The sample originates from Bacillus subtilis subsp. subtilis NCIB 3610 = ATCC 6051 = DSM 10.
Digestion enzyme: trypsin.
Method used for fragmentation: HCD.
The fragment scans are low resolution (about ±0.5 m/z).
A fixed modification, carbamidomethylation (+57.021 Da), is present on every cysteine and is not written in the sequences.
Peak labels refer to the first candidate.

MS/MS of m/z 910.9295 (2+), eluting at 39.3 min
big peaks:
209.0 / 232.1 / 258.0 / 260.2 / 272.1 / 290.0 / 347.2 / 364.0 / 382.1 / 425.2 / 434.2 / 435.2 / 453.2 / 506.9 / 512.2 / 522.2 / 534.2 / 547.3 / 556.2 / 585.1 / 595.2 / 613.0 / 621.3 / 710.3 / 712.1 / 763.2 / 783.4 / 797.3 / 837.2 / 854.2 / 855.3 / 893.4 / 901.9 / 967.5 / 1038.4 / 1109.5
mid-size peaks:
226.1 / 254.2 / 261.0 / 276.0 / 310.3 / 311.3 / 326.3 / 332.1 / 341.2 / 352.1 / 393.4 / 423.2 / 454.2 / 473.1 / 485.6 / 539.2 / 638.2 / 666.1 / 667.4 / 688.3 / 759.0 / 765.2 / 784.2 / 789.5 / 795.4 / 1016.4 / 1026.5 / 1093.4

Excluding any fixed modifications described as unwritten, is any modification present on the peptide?
Nope.

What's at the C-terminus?
Lysine [K].

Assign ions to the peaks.
b8 or y8 = 854.2, b3 = 382.1, b3-H2O = 364.0, b5 = 613.0, b4 = 453.2, y4 = 434.2, y11 = 1109.5, y9 = 967.5, y5 = 547.3, y3 = 347.2, b5-H2O = 595.2, b7 = 783.4, precursor-H2O²⁺ = 901.9, b6 = 712.1, y6 = 710.3, y10 = 1038.4, a5 = 585.1, y7 = 797.3, b11-H2O = 1093.4, b4 M+1 = 454.2, y2 = 276.0, b7-H2O = 765.2

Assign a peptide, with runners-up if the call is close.
EDHACVAALGSYLSAEK
Probability correct: 99%

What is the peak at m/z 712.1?
The signal at m/z 712.1 is annotated b6: the first 6 residues (EDHACV), charge 1+.

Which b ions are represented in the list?
b3, b4, b5, b6 and b7.

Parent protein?
Putative sugar kinase YoaC (yoaC, O34861), residues 328 to 344.